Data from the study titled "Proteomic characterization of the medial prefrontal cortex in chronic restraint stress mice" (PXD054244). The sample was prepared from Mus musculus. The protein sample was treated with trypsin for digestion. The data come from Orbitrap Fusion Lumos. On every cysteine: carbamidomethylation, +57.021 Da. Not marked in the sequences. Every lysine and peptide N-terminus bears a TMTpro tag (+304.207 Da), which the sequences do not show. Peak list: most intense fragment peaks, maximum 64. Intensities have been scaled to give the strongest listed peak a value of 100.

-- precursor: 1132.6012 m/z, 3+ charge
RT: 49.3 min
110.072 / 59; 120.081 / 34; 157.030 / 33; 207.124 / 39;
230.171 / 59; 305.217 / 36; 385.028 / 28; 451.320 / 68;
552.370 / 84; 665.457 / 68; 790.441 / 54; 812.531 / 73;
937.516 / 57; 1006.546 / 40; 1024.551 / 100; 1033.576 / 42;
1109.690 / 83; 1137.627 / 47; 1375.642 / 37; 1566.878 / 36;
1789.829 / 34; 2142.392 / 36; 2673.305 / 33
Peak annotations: 110.07 imm H, 120.08 imm F, 305.22 tag ion, 451.32 y1, 552.37 y2, 665.46 y3, 790.44 b6, 812.53 y4, 937.52 b7, 1006.55 b8-18, 1024.55 b8, 1109.69 y7, 1137.63 b9
Call: GNSGLGFSIAGGTDNPHIGDDPSIFITK
Assignment confidence: 90%
Modifications: only the fixed ones | Precursor error: +4.8 ppm | Share of listed intensity explained: 68% | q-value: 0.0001 | Order taken from the database: G1-G6, A10-D21, P22-I24